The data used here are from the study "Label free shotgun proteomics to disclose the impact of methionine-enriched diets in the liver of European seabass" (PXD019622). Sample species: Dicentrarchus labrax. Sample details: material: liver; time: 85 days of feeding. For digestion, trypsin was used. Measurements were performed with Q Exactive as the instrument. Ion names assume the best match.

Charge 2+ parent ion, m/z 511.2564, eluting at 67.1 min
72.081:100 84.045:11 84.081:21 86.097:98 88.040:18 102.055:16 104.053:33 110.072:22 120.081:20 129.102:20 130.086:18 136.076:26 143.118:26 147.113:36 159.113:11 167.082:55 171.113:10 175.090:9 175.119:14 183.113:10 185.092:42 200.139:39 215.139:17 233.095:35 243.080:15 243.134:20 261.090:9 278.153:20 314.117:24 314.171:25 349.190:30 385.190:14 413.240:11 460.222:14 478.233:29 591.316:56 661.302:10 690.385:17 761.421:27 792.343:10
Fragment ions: 147.113 y1, 278.153 y2, 349.190 y3, 478.233 y4, 591.316 y5, 690.385 y6, 761.421 y7, 261.090 b2, 129.102 y1-H2O, 130.086 y1-NH3, 460.222 y4-H2O, 243.080 b2-H2O, 314.117 b3-H2O, 102.055 a1, 233.095 a2, 143.118 int AV-CO, 171.113 int AV, 215.139 int IE-CO, 243.134 int IE, 314.171 int IEA, 413.240 int AVIE, 72.081 immonium V, 84.045 immonium E-H2O, 84.081 immonium K-NH3, 86.097 immonium L/I, 104.053 immonium M
Candidate: EMAVIEAMK - 0.99
Modified residues: none; Precursor mass error: -0.1 ppm; Explained intensity: 71%; Bond coverage: 7 of 8; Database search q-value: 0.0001; Precursor neutral mass: 1020.498 Da